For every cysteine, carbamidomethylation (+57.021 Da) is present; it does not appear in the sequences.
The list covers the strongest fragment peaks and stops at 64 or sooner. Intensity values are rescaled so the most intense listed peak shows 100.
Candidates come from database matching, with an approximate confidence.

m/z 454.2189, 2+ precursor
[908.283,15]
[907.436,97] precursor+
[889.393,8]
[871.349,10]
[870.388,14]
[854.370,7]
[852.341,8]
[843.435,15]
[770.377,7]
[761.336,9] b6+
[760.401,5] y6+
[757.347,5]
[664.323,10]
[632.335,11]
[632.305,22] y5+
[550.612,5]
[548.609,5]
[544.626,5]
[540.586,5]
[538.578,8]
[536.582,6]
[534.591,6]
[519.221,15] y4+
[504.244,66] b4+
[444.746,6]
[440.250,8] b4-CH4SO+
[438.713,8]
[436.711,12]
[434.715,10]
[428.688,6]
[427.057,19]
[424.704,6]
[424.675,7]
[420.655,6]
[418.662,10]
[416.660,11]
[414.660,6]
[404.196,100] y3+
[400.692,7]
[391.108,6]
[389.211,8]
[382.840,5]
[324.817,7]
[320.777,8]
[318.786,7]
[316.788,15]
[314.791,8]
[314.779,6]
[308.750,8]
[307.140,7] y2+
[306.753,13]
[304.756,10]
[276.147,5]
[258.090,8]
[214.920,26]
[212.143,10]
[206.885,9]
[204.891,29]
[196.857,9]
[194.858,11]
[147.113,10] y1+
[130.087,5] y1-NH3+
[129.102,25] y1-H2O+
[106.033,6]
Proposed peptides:
1. M[Oxidation]KLDPCK, almost certain
Mods: oxidation on M1 | Formula: C37H66N10O12S2 | Calculated mass: 906.4303 Da | Error: -7.8 ppm | Explained intensity: 44% | Cleavages seen: 6 of 6 | Precursor neutral mass: 906.423 Da | Order taken from the database: none

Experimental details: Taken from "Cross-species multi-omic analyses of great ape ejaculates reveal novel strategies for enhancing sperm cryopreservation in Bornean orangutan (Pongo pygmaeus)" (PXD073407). The study covers Pan troglodytes and Pongo pygmaeus. Sample details: material: sperm cells. Digested with trypsin. Measurements were performed with Orbitrap Fusion as the instrument.